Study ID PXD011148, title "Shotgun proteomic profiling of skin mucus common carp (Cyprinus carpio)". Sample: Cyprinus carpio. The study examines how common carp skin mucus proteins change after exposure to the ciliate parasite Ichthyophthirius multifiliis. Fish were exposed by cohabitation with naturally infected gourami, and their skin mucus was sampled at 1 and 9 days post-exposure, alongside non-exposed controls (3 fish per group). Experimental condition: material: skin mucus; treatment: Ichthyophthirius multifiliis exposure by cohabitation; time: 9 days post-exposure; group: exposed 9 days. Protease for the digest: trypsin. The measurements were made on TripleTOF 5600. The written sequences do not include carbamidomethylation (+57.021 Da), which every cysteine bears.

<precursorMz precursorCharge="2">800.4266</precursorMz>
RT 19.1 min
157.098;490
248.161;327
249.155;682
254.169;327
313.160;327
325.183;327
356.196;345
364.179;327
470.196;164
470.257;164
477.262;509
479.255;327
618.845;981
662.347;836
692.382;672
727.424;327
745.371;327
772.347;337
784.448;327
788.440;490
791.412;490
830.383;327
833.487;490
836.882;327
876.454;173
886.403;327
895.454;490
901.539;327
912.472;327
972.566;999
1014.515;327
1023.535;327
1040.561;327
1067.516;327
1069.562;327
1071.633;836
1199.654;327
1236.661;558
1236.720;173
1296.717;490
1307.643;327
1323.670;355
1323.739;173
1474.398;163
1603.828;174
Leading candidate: TDSPQVALTRPGETK
Match confidence: 90%
Next best: none
Elemental formula: C67H114N20O25 | Monoisotopic mass: 1598.8264 Da | Precursor mass error: +7.7 ppm | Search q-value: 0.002 | Order taken from the database: T1-D2, A7-L8, T9-R10, P11-E13, T14-K15
Fragment assignments: 248.161 y(2) | 788.440 y(7) | 972.566 y(9) | 1071.633 y(10) | 1199.654 y(11) | 1296.717 y(12) | 692.382 y(13)++ | 1069.562 b(10) | 895.454 b(9)-H2O | 791.412 prec-H2O++